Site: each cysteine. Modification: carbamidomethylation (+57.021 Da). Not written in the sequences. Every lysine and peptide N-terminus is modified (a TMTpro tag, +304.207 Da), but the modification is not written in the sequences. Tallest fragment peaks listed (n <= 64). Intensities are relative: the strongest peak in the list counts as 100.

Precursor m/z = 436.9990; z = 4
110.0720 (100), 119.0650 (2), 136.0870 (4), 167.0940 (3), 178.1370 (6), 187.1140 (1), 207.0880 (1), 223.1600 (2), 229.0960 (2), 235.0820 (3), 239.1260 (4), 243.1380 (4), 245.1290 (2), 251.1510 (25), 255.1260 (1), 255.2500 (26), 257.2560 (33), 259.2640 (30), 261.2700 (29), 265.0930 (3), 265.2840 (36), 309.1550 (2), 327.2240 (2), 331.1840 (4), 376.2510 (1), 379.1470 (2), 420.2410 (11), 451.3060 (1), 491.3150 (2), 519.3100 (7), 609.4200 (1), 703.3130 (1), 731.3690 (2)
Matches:
* DVHLIDHCK (0.80)
* anything else (0.20)
Precursor neutral mass: 1743.967 Da
Peak assignments:
110.0720 100 imm(H)
119.0650 2 n/a
136.0870 4 n/a
167.0940 3 n/a
178.1370 6 n/a
187.1140 1 n/a
207.0880 1 n/a
223.1600 2 n/a
229.0960 2 n/a
235.0820 3 n/a
239.1260 4 n/a
243.1380 4 n/a
245.1290 2 n/a
251.1510 25 n/a
255.1260 1 n/a
255.2500 26 n/a
257.2560 33 n/a
259.2640 30 n/a
261.2700 29 n/a
265.0930 3 n/a
265.2840 36 n/a
309.1550 2 n/a
327.2240 2 n/a
331.1840 4 n/a
376.2510 1 n/a
379.1470 2 n/a
420.2410 11 b1
451.3060 1 n/a
491.3150 2 a2
519.3100 7 b2
609.4200 1 n/a
703.3130 1 n/a
731.3690 2 y3-NH3

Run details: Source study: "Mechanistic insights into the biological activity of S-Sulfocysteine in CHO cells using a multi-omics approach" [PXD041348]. Sample species: Cricetulus griseus. Recorded for this sample: run type: fraction series; strain: CHO-K1 GS; material: cells; extract: tryptic peptides, high pH reversed-phase fraction; fraction: fraction 2. Proteolysis was carried out with trypsin. What were the spectra measured on? timsTOF Pro.